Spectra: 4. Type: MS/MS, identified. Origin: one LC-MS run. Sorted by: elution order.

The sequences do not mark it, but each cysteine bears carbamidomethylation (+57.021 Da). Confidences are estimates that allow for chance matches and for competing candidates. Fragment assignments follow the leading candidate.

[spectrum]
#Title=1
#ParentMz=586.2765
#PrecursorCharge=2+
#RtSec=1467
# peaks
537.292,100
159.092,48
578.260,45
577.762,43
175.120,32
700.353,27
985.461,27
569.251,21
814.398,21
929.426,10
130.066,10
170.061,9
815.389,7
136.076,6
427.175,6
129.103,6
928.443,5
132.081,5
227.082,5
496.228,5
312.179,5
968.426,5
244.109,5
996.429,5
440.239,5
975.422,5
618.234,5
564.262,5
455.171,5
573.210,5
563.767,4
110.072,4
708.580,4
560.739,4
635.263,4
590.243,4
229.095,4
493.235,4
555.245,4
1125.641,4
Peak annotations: 175.120 y1 +R, 312.179 y2 +H, 440.239 y3 +Q, 537.292 y4 +P, 700.353 y5 +Y, 814.398 y6 +N, 928.443 y7 +N, 985.461 y8 +G, 493.235 y8(2+), 244.109 b2 +WG, 635.263 b5 +NNY, 968.426 y8-NH3, 455.171 b4-NH3, 618.234 b5-NH3, 577.762 prec-NH3(2+), 229.095 internal-NN, 110.072 H immonium, 136.076 Y immonium, 159.092 W immonium, 578.260 prec-NH3(2+) M+1
Possible identities:
1) WGNNYPQHR, probability 99%
Mods: none
Calculated mass: 1170.5319 Da
Bonds covered: 8 of 8

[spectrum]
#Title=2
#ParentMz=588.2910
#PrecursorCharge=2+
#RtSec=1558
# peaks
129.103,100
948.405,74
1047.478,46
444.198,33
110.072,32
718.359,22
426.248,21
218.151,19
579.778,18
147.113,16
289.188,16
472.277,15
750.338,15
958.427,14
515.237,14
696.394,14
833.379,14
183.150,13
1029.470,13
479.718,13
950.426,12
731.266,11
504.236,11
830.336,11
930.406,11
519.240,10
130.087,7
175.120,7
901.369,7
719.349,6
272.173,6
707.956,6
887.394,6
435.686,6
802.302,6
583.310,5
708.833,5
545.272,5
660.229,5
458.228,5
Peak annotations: 147.113 y1 +K, 218.151 y2 +A, 289.188 y3 +A, 426.248 y4 +H, 718.359 y6 +YE, 833.379 y7 +D, 948.405 y8 +D, 1047.478 y9 +V, 458.228 b4, 750.338 b6 +YE, 887.394 b7 +H, 444.198 b7(2+), 958.427 b8 +A, 479.718 b8(2+), 1029.470 b9 +A, 515.237 b9(2+), 129.103 y1-H2O, 130.087 y1-NH3, 930.406 y8-H2O, 435.686 b7-NH3(2+), 579.778 prec-NH3(2+), 110.072 H immonium
Possible identities:
1) KVDDYEHAAK, probability 99%
Mods: none
Calculated mass: 1174.5619 Da
Bonds covered: 8 of 9

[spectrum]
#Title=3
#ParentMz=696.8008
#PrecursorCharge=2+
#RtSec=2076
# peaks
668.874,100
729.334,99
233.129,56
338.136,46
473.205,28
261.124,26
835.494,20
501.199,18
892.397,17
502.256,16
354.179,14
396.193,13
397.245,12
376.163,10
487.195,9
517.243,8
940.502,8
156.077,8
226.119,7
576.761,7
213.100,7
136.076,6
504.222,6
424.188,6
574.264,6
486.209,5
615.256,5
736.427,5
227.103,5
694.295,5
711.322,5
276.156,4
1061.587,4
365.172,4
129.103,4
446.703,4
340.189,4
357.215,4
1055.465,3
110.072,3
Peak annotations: 156.077 y1 +H, 213.100 y2 +G, 376.163 y3 +Y, 504.222 y4 +Q, 729.334 y6 +PQ, 365.172 y6(2+), 892.397 y7 +Y, 446.703 y7(2+), 1055.465 y8 +Y, 576.761 y9(2+) +P, 338.136 b3 +(pyro)-QEP, 501.199 b4 +Y, 486.209 y4-H2O, 487.195 y4-NH3, 615.256 y5-NH3, 473.205 a4, 226.119 internal-PQ, 227.103 internal-EP, 233.129 internal-PY-CO, 261.124 internal-PY, 354.179 internal-PQQ, 424.188 internal-PYY, 517.243 internal-YPQQ, 574.264 internal-PQQYG, 110.072 H immonium, 136.076 Y immonium
Possible identities:
1) (pyro)-QEPYYPQQYGH, probability 99%
Mods: cyclisation to pyroglutamate on the N-terminus
Calculated mass: 1391.5782 Da
Bonds covered: 8 of 10

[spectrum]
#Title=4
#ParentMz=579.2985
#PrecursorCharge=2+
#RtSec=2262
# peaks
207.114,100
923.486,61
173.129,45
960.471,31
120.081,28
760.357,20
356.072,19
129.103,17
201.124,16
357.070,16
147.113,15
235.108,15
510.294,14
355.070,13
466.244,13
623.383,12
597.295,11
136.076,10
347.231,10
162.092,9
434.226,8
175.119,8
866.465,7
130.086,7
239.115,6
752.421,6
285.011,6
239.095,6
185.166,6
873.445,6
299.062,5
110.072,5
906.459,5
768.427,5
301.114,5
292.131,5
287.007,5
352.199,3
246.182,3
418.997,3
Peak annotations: 147.113 y1 +K, 246.182 y2 +V, 347.231 y3 +T, 510.294 y4 +Y, 623.383 y5 +I, 752.421 y6 +E, 866.465 y7 +N, 923.486 y8 +G, 235.108 b2 +SF, 292.131 b3 +G, 129.103 y1-H2O, 130.086 y1-NH3, 906.459 y8-NH3, 207.114 a2, 173.129 internal-TV-CO, 201.124 internal-TV, 301.114 internal-GNE, 120.081 F immonium, 136.076 Y immonium
Possible identities:
1) SFGNEIYTVK, probability 99%
Mods: none
Calculated mass: 1156.5764 Da
Bonds covered: 8 of 9

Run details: Species sampled: Homo sapiens. The spectra were recorded with HCD fragmentation.